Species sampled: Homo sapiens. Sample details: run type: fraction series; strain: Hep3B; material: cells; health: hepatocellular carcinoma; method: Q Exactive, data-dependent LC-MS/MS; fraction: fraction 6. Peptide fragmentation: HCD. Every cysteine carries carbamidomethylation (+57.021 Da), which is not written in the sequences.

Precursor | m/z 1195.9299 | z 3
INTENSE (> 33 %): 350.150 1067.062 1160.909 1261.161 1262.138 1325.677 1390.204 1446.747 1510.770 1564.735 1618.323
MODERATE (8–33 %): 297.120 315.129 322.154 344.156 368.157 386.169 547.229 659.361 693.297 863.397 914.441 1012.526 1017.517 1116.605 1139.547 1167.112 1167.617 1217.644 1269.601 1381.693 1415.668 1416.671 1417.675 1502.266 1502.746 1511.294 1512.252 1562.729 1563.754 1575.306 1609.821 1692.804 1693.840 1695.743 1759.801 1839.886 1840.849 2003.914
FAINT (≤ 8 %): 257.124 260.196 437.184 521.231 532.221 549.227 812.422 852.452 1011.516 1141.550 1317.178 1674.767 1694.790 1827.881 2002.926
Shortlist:
1) YWSQQIEESTTVVTTQSAEVGAAETTLTELRR with an M+1 precursor (strong)
Modifications: none | Cleavages seen: 14 of 31 | Protein's organism: Homo sapiens
Peak annotations:
| m/z | ion |
|---|---|
| 1390.204 | y26(2+) |
| 1446.747 | y27(2+) |
| 1261.161 | y24(2+) |
| 1618.323 | y30(2+) |
| 1067.062 | y20(2+) |
| 1325.677 | y25(2+) |
| 350.150 | b2 |
| 1510.770 | y28(2+) |
| 322.154 | a2 |
| 1017.517 | y19(2+) |
| 1167.617 | y22(2+) iso1 |
| 1502.266 | y28-17(2+) |
| 1609.821 | y30-17(2+) |
| 1116.605 | y21(2+) |
| 344.156 | int. SQQ |
| 1217.644 | y23(2+) |
| 1381.693 | y26-17(2+) |
| 693.297 | b5 |
| 547.229 | b4-18 |
| 1167.112 | y22(2+) |
| 659.361 | y12(2+) |
| 852.452 | y16(2+) |
| 1317.178 | y25-17(2+) |
| 257.124 | int. QQ |
| 437.184 | b3 |